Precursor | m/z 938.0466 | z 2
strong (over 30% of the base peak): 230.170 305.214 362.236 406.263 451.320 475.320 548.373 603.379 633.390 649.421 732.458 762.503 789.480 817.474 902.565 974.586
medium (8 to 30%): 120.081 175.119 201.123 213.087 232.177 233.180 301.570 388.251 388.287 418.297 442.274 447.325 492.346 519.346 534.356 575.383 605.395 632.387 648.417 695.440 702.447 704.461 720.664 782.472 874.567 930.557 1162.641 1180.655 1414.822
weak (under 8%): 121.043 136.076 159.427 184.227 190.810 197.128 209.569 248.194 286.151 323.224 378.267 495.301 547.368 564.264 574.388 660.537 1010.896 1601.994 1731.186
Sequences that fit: {"[+304.2071]-GIQVDIYSFPK[+304.2071]": "99%"}
PTMs: a TMTpro tag on the N-terminus and a TMTpro tag on K11
Theoretical neutral mass: 1874.0799 Da
Precursor mass error: -0.7 ppm
Explained intensity: 49%
Source protein: Vascular cell adhesion protein 1 (Vcam1, P29534)
Protein positions: 107-117
Organism: Rattus norvegicus
Precursor neutral mass: 1874.079 Da
Residues whose order the peaks leave open: none
Ions assigned:
  120.081 imm(F)
  136.076 imm(Y)
  305.214 tag ion
  362.236 b1
  447.325 a2
  451.320 y1
  475.320 b2
  548.373 y2
  575.383 a3
  603.379 b3
  695.440 y3
  702.447 b4
  782.472 y4
  789.480 a5
  817.474 b5
  902.565 a6
  930.557 b6
  1162.641 b8-H2O
  1180.655 b8

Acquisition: Organism of origin: Rattus norvegicus. Recorded for this sample: material: whole brain. Enzyme: trypsin. Tandem mass spectra were obtained on Orbitrap Fusion by means of HCD fragmentation.